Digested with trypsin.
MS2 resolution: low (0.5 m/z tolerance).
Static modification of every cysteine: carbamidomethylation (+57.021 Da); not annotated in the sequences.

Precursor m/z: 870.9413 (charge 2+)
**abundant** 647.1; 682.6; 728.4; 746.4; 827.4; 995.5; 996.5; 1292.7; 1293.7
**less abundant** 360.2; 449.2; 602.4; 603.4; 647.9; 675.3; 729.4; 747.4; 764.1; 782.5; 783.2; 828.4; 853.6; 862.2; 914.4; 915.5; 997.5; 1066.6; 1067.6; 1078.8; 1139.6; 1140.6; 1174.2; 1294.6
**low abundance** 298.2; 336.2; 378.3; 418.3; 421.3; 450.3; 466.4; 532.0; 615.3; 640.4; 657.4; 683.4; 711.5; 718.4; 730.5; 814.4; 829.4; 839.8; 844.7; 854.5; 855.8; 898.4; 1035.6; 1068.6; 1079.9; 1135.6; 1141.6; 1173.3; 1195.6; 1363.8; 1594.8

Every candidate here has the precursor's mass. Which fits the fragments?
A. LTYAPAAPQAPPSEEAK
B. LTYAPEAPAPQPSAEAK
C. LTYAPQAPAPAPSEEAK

LTYAPEAPAPQPSAEAK (B).

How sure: 0.99
Explained peaks:
b3-H2O 360.2
b3 378.3
y4 418.3
a4 421.3
b4 449.2
b4 M+1 450.3
y6 602.4
y6 M+1 603.4
y13^2 647.1
b6-H2O 657.4
b6 675.3
y14^2 682.6
a7 718.4
b7-H2O 728.4
b7-H2O M+1 729.4
b7 746.4
b7 M+1 747.4
y15^2 764.1
y16^2 814.4
y8 827.4
y8 M+1 828.4
precursor-H2O^2 862.2
y9 898.4
b9 914.4
b9 M+1 915.5
y10 995.5
y10 M+1 996.5
y11 1066.6
y11 M+1 1067.6
b11 1139.6
b11 M+1 1140.6
y12 1195.6
y13 1292.7
y13 M+1 1293.7
y14 1363.8
b16 1594.8